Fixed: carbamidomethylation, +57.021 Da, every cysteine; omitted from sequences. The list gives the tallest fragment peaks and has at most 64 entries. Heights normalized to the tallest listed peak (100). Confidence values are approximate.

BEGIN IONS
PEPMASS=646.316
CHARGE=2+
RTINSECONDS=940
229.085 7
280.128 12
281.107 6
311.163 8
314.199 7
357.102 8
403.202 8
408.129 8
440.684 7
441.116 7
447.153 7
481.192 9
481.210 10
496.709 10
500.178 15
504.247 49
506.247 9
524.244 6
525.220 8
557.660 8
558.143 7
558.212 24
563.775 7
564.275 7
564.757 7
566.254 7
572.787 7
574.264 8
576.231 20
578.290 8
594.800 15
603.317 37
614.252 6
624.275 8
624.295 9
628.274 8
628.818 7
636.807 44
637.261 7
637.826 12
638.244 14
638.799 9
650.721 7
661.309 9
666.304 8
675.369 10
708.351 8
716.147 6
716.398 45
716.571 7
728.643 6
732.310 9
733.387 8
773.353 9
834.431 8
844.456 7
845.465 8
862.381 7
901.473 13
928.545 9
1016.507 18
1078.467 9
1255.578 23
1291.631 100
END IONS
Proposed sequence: FQDGQIVTNGGR
P(correct): 0.99
Bonds covered: 8 of 11 | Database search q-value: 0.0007 | Order taken from the database: N9-R12
Marked peaks: 403.202 y4, 504.247 y5, 563.775 y11-H2O²⁺, 564.275 y11-NH3²⁺, 572.787 y11²⁺, 576.231 b5, 603.317 y6, 716.398 y7, 844.456 y8, 845.465 y8 isotope, 901.473 y9, 1016.507 y10, 1291.631 parent

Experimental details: Proteolysis: trypsin.